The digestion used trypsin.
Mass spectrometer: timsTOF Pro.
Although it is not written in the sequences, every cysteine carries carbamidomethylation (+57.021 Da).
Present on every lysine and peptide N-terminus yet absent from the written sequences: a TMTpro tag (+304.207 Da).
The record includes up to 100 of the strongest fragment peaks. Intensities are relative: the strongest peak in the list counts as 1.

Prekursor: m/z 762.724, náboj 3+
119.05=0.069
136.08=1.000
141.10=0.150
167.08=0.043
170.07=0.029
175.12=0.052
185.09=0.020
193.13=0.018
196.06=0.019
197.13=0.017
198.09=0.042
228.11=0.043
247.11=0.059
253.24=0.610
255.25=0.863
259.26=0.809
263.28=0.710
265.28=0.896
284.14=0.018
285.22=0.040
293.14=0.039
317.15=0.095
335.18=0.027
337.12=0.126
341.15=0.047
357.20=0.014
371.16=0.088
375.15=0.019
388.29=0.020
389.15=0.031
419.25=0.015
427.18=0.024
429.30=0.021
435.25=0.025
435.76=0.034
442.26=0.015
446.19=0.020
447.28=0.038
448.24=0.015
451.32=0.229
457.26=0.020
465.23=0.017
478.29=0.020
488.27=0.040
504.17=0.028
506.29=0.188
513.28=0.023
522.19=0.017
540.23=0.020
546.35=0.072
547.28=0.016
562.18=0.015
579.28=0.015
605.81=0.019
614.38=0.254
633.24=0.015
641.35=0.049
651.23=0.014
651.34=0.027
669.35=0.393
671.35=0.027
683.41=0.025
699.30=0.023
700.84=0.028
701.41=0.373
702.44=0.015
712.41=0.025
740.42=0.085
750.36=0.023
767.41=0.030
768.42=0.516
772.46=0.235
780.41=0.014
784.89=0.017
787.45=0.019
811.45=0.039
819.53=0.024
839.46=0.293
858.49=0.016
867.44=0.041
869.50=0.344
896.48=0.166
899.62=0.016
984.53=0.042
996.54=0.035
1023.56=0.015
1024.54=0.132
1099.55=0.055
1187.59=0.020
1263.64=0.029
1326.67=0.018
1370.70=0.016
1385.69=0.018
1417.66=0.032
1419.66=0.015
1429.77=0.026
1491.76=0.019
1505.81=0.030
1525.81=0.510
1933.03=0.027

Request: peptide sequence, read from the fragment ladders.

Given a precursor m/z of 762.724 and a charge of 3+, the neutral mass equals 2285.150 Da.

Stepping through the y ions from the C-terminus, beginning from water plus a proton (19.018):
y1 451.32: +432.30 = K(+304.21)
y2 614.38: +163.06 = Y
y3 701.41: +87.03 = S
y4 772.46: +71.05 = A
y5 869.50: +97.04 = P
y6 984.53: +115.03 = D
y7 1099.55: +115.02 = D
What remains between the final y ion and the whole peptide (MH+)? 1186.61 = an unassigned stretch

Starting from a proton (1.007), the b series reads from the N-terminus:
b1 419.25: +418.24 = N with the terminal +304.21
b2 506.29: +87.04 = S
b3 669.35: +163.06 = Y
b4 768.42: +99.07 = V
b5 839.46: +71.04 = A
b6 896.48: +57.02 = G
b7 1024.54: +128.06 = Q
b? 1417.66: +393.12 = an unassigned stretch

b 1024.54 plus y 1099.55 differs from the neutral mass plus two protons by 163.07 = Y

The assignment is NSYVAGQYDDPASYK, and calculation gives its mass as 2285.146 Da.

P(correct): 0.99
Annotation: y_1 (451.32) | y_2 (614.38) | y_3 (701.41) | y_4 (772.46) | y_5 (869.50) | y_5++ (435.25) | y_6 (984.53) | y_7 (1099.55) | b_1 (419.25) | b_2 (506.29) | b_3 (669.35) | b_4 (768.42) | b_5 (839.46) | b_6 (896.48) | b_7 (1024.54) | b_10 (1417.66) | y_3-H2O (683.41) | b_2-H2O (488.27) | b_3-H2O (651.34) | a_2 (478.29) | a_3 (641.35) | a_4 (740.42) | a_7 (996.54) | DPAS internal (371.16) | imm(Y) (136.08)